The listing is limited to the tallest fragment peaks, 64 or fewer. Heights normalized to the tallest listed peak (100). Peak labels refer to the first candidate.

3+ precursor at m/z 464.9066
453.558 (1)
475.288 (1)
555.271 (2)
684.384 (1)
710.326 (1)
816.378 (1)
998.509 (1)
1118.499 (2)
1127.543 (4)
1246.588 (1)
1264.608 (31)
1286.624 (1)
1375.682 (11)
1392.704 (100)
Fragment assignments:
* 475.288 = y3
* 998.509 = y7
* 1127.543 = y8
* 1264.608 = y9
* 710.326 = b5
* 1246.588 = b9
* 555.271 = y8-18(2+)
* 1392.704 = parent
Proposed peptide: KHEWEAHNK[+86.0368]K
Certainty: 80%
Also possible: KHEWEAHNKK[+86.0368], probability 5%
Source protein: Spectrin beta chain, non-erythrocytic 1 (Sptbn1, Q62261)
Location: 2206-2215
Observed mass: 1391.698 Da

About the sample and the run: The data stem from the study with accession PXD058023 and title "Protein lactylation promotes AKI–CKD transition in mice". Species: Mus musculus. Kidney tissue ground in liquid nitrogen and lysed in 8 M urea with deacetylase inhibitors (NAM, TSA). Proteins reduced with DTT, alkylated with iodoacetamide and digested with trypsin. Lactyl-lysine peptides enriched, analysed by LC-MS/MS on a timsTOF Pro. Experimental condition: material: kidney. The sample was digested using trypsin. Acquisition was done on timsTOF Pro. Multiply charged fragments may be listed at their singly charged m/z, since the data were charge-deconvoluted.